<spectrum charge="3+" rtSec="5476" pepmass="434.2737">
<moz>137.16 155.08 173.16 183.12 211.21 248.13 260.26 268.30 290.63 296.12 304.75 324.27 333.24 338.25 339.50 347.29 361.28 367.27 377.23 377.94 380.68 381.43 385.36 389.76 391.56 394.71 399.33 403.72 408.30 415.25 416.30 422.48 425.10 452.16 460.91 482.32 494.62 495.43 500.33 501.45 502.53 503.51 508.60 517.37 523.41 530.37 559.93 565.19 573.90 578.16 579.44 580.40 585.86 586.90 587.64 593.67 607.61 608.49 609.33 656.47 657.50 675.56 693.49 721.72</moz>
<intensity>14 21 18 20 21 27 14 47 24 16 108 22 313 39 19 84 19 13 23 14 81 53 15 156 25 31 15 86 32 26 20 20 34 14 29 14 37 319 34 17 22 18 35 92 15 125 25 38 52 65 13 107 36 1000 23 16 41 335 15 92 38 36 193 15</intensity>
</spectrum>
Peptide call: GAIR[Label:13C(6)15N(4)]DGLINLIK[Label:13C(6)15N(2)]
P(correct): 50%
Runners-up: GAIR[Label:13C(6)15N(4)]DGLINIIK[Label:13C(6)15N(2)] (50%)
Measured neutral mass: 1299.799 Da
Peak labels under the best match: y2 +IK[Label:13C(6)15N(2)] at 268.30, y4 +NL at 495.43, y5 +I at 608.49, y5(2+) at 304.75, y7(2+) +GL at 389.76, y9(2+) +R[Label:13C(6)15N(4)]D at 530.37, y10(2+) +I at 586.90, b4 at 408.30, b6 +DG at 580.40, b7 +L at 693.49, b7(2+) at 347.29, b8(2+) +I at 403.72, b9(2+) +N at 460.91, b10(2+) +L at 517.37, b11(2+) +I at 573.90, y5 iso1 at 609.33

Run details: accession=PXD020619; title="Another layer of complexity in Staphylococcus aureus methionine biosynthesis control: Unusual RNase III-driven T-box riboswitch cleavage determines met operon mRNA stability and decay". Material from Staphylococcus aureus subsp. aureus str. Newman was analysed. Digestion of the proteins employed trypsin. Method used for fragmentation: CID. The fragment scans are low resolution (about ±0.5 m/z).